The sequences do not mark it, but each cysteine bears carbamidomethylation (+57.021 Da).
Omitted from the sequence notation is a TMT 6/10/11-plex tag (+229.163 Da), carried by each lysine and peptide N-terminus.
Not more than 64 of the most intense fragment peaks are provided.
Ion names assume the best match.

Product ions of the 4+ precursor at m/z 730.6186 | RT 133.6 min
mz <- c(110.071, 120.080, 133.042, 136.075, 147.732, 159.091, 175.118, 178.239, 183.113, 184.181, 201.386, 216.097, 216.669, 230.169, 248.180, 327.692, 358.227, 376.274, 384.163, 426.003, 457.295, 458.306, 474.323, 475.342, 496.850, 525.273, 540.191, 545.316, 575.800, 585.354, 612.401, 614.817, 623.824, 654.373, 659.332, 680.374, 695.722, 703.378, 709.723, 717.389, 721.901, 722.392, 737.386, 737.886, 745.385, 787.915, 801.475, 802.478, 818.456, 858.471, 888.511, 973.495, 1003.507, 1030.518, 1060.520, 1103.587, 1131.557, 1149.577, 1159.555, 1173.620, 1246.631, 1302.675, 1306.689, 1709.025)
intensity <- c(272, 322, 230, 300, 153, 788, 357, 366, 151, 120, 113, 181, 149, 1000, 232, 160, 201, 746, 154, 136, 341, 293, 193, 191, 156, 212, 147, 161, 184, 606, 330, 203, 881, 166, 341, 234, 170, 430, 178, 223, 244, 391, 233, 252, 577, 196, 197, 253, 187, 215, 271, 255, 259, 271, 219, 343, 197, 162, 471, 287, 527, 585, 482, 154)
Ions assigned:
m/z 110.071: immonium H
m/z 120.080: immonium F
m/z 133.042: immonium C(cam)
m/z 159.091: immonium W
m/z 216.097: int. TN
m/z 230.169: tag ion
m/z 376.274: y1
m/z 457.295: b2
m/z 475.342: y2
m/z 585.354: b3
m/z 612.401: y3
m/z 614.817: y8-H2O++
m/z 623.824: y8++
m/z 680.374: y9++
m/z 717.389: a4
m/z 737.386: y10++
m/z 737.886: y10++ iso1
m/z 745.385: b4
m/z 787.915: y11++
m/z 858.471: b5
m/z 888.511: y5
m/z 973.495: b6
m/z 1030.518: b7
m/z 1131.557: a8
m/z 1149.577: y7
m/z 1159.555: b8
m/z 1246.631: y8
Ranking:
- NIQCIDGEWTNLPTCFEHVK | 99%
Modified residues: only the fixed ones
Elemental formula: C123[13C]8H201N31[15N]2O38S2
Theoretical neutral mass: 2918.4461 Da
Mass error: -0.3 ppm
Matched intensity: 54%
Bond coverage: 16 of 19
Protein's organism: Felis catus
Residues the ladder does not order: N1-I2, T14-C15, F16-E17

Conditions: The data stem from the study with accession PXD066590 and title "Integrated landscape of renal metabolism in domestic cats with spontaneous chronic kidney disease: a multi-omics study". Species: Felis catus. Sample conditions: material: kidney medulla. The proteins had been digested by trypsin. Instrument = Orbitrap Fusion Lumos.